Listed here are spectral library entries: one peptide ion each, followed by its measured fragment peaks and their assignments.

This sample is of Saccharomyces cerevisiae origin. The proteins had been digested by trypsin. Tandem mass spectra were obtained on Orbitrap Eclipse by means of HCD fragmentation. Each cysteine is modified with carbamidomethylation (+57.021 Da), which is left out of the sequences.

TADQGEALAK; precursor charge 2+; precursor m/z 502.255
  173.091   42 "b2"
  178.319   18
  181.623   45
  181.642   50
  185.310   17
  218.149   29 "y2"
  346.064   27
  402.270   34 "y4"
  493.776   24
  588.331   57 "y6"
  716.394   28 "y7"
  762.396   31
  831.420   100 "y8"
  875.479   51
  1487.295   25
Match confidence: very strong, 99%